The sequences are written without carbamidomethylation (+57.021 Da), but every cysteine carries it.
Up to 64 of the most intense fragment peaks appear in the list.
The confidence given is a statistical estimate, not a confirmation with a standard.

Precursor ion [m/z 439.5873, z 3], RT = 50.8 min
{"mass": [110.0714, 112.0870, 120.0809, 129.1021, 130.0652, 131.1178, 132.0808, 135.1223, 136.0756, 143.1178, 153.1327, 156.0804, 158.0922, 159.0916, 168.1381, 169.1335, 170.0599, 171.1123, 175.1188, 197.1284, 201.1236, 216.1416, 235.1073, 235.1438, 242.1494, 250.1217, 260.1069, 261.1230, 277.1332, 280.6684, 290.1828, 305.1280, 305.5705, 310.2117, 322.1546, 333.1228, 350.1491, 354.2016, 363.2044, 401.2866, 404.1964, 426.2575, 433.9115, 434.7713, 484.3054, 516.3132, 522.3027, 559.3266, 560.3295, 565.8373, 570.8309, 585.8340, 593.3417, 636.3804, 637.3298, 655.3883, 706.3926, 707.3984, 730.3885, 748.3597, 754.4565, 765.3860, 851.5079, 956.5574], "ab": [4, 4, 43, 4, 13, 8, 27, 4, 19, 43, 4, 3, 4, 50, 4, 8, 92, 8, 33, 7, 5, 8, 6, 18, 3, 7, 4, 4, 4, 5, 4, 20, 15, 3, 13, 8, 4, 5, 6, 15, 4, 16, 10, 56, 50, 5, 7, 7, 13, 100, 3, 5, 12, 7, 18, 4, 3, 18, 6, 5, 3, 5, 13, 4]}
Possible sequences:
1. WYVPVRDLLR - 99%
Mods: none
Formula: C63H97N17O14
Calculated monoisotopic mass: 1315.7401 Da
Error: -0.0 ppm
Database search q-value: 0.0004
From protein: Phosphatidylinositol-glycan-specific phospholipase D (Gpld1, O70362)
Residues: 178-187
Species: Mus musculus
Observed mass: 1315.740 Da
Order not shown by the fragments: P4-R6
What each peak is: 112.0870 [immonium R-17], 136.0756 [immonium Y], 158.0922 [y1-17], 159.0916 [immonium W], 169.1335 [int VP-28], 175.1188 [y1], 197.1284 [int VP], 290.1828 [y7^3], 322.1546 [a2], 350.1491 [b2], 401.2866 [y3], 426.2575 [y7-17^2], 433.9115 [p-17^3], 434.7713 [y7^2], 484.3054 [y8^2], 516.3132 [y4], 565.8373 [y9^2], 655.3883 [y5-17], 754.4565 [y6-17], 851.5079 [y7-17]

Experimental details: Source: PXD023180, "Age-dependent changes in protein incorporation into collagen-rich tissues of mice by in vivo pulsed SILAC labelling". Sample source (organism): Mus musculus. Sample details: treatment: pulsed SILAC heavy lysine diet. Protease: trypsin. Fragmentation mode: HCD.